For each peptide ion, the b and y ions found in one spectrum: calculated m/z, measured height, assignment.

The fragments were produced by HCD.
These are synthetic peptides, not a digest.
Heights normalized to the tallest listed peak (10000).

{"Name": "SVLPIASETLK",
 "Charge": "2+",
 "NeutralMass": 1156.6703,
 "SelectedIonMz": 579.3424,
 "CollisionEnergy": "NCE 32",
 "ions": [[147.113,317,"y1+"],[187.108,5776,"b2+"],[260.197,147,"y2+"],[300.192,876,"b3+"],[361.245,390,"y3+"],[381.224,58,"y7++"],[397.245,86,"b4+"],[429.750,7563,"y8++"],[486.292,1169,"y9++"],[490.287,217,"y4+"],[577.319,1061,"y5+"],[648.356,4292,"y6+"],[761.440,2086,"y7+"],[858.493,10000,"y8+"],[971.577,1262,"y9+"]]}

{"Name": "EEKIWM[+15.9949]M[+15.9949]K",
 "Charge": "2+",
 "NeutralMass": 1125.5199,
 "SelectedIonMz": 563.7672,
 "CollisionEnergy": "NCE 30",
 "ions": [[147.113,1530,"y1+"],[259.092,1281,"b2+"],[294.148,2708,"y2+"],[370.677,111,"y5++"],[387.187,999,"b3+"],[434.725,5903,"y6++"],[441.184,3162,"y3+"],[499.246,3369,"y7++"],[500.271,3677,"b4+"],[627.263,10000,"y4+"],[686.351,422,"b5+"],[740.347,4883,"y5+"],[833.386,221,"b6+"],[868.442,1835,"y6+"],[980.422,261,"b7+"],[997.485,107,"y7+"]]}

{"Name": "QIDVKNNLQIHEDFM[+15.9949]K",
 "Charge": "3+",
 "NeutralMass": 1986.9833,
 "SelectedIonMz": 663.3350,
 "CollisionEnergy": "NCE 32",
 "ions": [[147.113,10000,"y1+"],[242.150,2433,"b2+"],[294.148,2120,"y2+"],[411.676,5039,"y6++"],[441.217,6440,"y3+"],[468.218,1625,"y7++"],[556.244,2249,"y4+"],[685.286,1461,"y5+"],[702.832,4192,"y11++"],[766.880,7231,"y12++"],[816.414,4126,"y13++"],[822.345,9678,"y6+"],[873.928,7051,"y14++"],[925.510,1809,"b8+"],[935.429,6440,"y7+"],[1063.488,3994,"y8+"]]}

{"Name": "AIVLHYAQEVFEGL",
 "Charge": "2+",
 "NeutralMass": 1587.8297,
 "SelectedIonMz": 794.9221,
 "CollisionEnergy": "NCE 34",
 "ions": [[132.102,4648,"y1+"],[185.128,2727,"b2+"],[189.123,4072,"y2+"],[284.197,2285,"b3+"],[318.166,1389,"y3+"],[384.724,103,"b7++"],[397.281,751,"b4+"],[448.753,978,"b8++"],[465.234,1142,"y4+"],[513.274,3127,"b9++"],[534.340,4407,"b5+"],[562.809,178,"b10++"],[564.303,176,"y5+"],[636.343,50,"b11++"],[697.403,4204,"b6+"],[768.440,3376,"b7+"],[896.499,3354,"b8+"],[1025.542,10000,"b9+"],[1124.610,5366,"b10+"],[1271.678,876,"b11+"],[1400.721,224,"b12+"],[1457.742,210,"b13+"]]}

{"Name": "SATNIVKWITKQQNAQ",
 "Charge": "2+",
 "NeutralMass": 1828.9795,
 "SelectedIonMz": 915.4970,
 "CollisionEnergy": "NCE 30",
 "ions": [[147.076,2087,"y1+"],[159.076,1744,"b2+"],[218.114,326,"y2+"],[260.124,1621,"b3+"],[332.156,540,"y3+"],[374.167,6729,"b4+"],[460.215,771,"y4+"],[487.251,10000,"b5+"],[586.320,4585,"b6+"],[588.274,1556,"y5+"],[622.841,306,"y10++"],[685.893,692,"b12++"],[714.414,983,"b7+"],[716.369,2612,"y6+"],[749.922,1808,"b13++"],[785.939,359,"y13++"],[806.944,2020,"b14++"],[817.416,4141,"y7+"],[836.462,420,"y14++"],[842.462,1986,"b15++"],[900.494,4629,"b8+"],[930.500,2385,"y8+"],[1013.578,4360,"b9+"],[1114.625,1471,"b10+"],[1116.580,3650,"y9+"],[1242.720,1057,"b11+"],[1244.675,3440,"y10+"],[1343.743,1874,"y11+"],[1370.779,988,"b12+"]]}

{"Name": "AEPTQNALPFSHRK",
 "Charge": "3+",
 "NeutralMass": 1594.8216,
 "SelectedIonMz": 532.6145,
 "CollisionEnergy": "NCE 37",
 "ions": [[147.113,316,"y1+"],[201.087,1530,"b2+"],[303.214,316,"y2+"],[337.690,98,"y5++"],[386.217,2009,"y6++"],[440.273,502,"y3+"],[442.759,186,"y7++"],[527.305,1592,"y4+"],[535.299,391,"y9++"],[599.328,387,"y10++"],[649.852,730,"y11++"],[674.373,1161,"y5+"],[698.378,720,"y12++"],[771.426,10000,"y6+"],[884.510,1194,"y7+"],[955.547,775,"y8+"],[1069.590,983,"y9+"],[1197.649,287,"y10+"],[1298.696,104,"y11+"]]}

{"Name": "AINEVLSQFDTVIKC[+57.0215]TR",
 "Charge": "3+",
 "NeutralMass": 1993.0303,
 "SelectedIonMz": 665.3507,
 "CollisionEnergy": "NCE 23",
 "ions": [[175.119,60,"y1+"],[185.128,2030,"b2+"],[276.167,58,"y2+"],[282.650,23,"y4++"],[299.171,1110,"b3+"],[339.192,28,"y5++"],[388.726,27,"y6++"],[428.214,1715,"b4+"],[436.197,217,"y3+"],[439.250,175,"y7++"],[496.763,132,"y8++"],[527.282,1427,"b5+"],[564.292,239,"y4+"],[570.298,495,"y9++"],[634.327,956,"y10++"],[640.366,516,"b6+"],[677.376,259,"y5+"],[677.843,5850,"y11++"],[727.398,104,"b7+"],[734.385,10000,"y12++"],[776.445,96,"y6+"],[783.919,5010,"y13++"],[848.440,2098,"y14++"],[859.943,32,"b15++"],[877.492,180,"y7+"],[905.462,7183,"y15++"],[992.519,131,"y8+"],[1139.588,156,"y9+"],[1267.646,28,"y10+"],[1354.678,95,"y11+"],[1467.762,40,"y12+"]]}

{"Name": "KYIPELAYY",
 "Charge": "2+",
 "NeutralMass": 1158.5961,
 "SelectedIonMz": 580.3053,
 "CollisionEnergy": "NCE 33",
 "ions": [[182.081,7036,"y1+"],[292.166,489,"b2+"],[316.176,249,"b5++"],[345.145,5552,"y2+"],[372.718,258,"b6++"],[405.250,4150,"b3+"],[408.237,91,"b7++"],[416.182,154,"y3+"],[502.302,176,"b4+"],[529.266,338,"y4+"],[631.345,3176,"b5+"],[744.429,4111,"b6+"],[755.361,920,"y6+"],[815.466,10000,"b7+"],[978.529,2299,"b8+"]]}

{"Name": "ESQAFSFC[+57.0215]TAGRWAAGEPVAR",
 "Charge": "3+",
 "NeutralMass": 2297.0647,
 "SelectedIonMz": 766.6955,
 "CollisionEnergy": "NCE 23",
 "ions": [[175.119,554,"y1+"],[345.140,1072,"b3+"],[416.178,1422,"b4+"],[442.277,562,"y4+"],[563.246,734,"b5+"],[585.312,1522,"y11++"],[620.831,416,"y12++"],[628.341,1226,"y6+"],[671.355,1313,"y13++"],[699.378,2095,"y7+"],[751.370,2942,"y14++"],[770.416,1059,"y8+"],[800.354,415,"b14++"],[824.904,3147,"y15++"],[868.420,10000,"y16++"],[941.954,7373,"y17++"],[956.495,379,"y9+"],[977.473,4424,"y18++"]]}

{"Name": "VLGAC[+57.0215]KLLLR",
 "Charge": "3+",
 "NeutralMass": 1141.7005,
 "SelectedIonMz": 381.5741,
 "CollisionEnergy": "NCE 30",
 "ions": [[175.119,4114,"y1+"],[213.160,1315,"b2+"],[270.181,183,"b3+"],[288.203,1722,"y2+"],[321.737,612,"y5++"],[401.287,4590,"y3+"],[401.752,5205,"y6++"],[437.271,2104,"y7++"],[465.781,10000,"y8++"],[514.371,9263,"y4+"],[522.323,4551,"y9++"],[642.466,6221,"y5+"],[802.497,3367,"y6+"],[873.534,581,"y7+"],[930.555,955,"y8+"]]}

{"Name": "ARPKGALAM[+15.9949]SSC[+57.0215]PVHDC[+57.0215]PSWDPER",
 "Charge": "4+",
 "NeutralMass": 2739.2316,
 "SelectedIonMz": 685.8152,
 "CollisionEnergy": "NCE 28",
 "ions": [[175.119,934,"y1+"],[228.146,926,"b2+"],[347.722,952,"b7++"],[383.240,1520,"b8++"],[401.214,10000,"y3+"],[443.706,629,"y7++"],[453.293,390,"b4+"],[456.758,1138,"b9++"],[500.274,652,"b10++"],[516.241,868,"y4+"],[527.266,1098,"b15+++"],[543.790,523,"b11++"],[565.608,2252,"b16+++"],[581.352,1017,"b6+"],[618.952,3689,"b17+++"],[623.805,1151,"b12++"],[649.765,1549,"y10++"],[659.263,1100,"y16+++"],[680.313,1301,"b19+++"],[682.942,328,"y17+++"],[694.436,1411,"b7+"],[702.321,606,"y5+"],[721.866,1137,"b14++"],[747.825,1874,"y12++"],[765.473,1041,"b8+"],[780.682,3997,"b21+++"],[789.353,656,"y6+"],[790.395,275,"b15++"],[827.840,1653,"y13++"],[838.372,392,"y22+++"],[847.909,336,"b16++"],[871.357,2095,"y14++"],[886.405,2810,"y7+"],[914.872,4458,"y15++"],[927.924,1472,"b17++"],[988.390,2015,"y16++"],[1023.909,687,"y17++"],[1046.436,1172,"y8+"],[1161.463,1158,"y9+"],[1298.522,499,"y10+"]]}

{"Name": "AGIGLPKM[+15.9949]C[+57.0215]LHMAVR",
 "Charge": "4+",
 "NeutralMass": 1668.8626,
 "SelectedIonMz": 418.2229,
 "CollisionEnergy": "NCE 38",
 "ions": [[129.066,1624,"b2+"],[175.119,10000,"y1+"],[307.166,555,"y5++"],[345.224,2007,"y3+"],[398.876,1194,"b11+++"],[420.212,1159,"y10+++"],[466.235,1556,"b13+++"],[476.265,4070,"y4+"],[509.308,388,"b6+"],[517.241,833,"y8++"],[581.288,778,"y9++"],[597.810,2803,"b11++"],[613.324,3789,"y5+"],[629.815,997,"y10++"],[726.408,1417,"y6+"],[886.439,2510,"y7+"],[1033.474,860,"y8+"]]}